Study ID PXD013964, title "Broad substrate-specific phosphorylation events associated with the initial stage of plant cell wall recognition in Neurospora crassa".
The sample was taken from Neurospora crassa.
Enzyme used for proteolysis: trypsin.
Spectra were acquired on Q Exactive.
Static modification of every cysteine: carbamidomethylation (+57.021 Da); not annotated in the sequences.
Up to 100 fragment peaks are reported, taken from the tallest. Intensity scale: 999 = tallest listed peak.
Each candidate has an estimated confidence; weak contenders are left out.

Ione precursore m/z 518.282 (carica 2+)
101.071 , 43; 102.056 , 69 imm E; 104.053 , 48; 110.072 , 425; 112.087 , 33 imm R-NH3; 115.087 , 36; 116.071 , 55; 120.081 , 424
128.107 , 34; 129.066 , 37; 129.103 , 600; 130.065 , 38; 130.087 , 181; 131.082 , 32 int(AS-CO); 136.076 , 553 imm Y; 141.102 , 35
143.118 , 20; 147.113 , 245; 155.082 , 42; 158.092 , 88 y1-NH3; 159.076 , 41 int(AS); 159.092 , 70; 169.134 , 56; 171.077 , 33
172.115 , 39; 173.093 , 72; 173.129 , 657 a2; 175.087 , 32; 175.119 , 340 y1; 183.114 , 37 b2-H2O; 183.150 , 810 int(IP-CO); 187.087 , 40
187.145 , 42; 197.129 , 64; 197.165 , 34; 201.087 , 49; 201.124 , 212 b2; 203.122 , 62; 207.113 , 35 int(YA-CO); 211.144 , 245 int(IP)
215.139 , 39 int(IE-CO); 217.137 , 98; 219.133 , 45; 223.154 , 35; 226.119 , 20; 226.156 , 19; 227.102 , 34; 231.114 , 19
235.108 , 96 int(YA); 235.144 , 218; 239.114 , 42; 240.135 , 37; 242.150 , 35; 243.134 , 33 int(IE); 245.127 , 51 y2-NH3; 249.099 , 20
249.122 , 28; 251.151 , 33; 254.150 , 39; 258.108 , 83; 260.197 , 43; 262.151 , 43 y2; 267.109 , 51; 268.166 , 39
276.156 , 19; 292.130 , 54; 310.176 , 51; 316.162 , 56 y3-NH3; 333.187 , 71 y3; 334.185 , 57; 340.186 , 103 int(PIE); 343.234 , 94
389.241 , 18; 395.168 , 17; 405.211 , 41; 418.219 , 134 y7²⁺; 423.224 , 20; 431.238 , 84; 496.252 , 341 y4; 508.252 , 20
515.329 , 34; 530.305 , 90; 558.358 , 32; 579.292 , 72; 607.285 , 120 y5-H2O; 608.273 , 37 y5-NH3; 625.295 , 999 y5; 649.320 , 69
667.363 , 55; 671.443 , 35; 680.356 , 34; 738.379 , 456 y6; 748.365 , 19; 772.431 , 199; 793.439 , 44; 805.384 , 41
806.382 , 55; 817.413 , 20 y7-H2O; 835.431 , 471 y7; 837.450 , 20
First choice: SIPIEYASR
P(correct): 0.90
Modified residues: none | Formula: C46H74N12O15 | Calculated monoisotopic mass: 1034.5397 Da | Intensity explained: 55% | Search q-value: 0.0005 | Taxon: Neurospora crassa | Neutral mass: 1034.549 Da | Order not fixed by the main ion series: S1-I2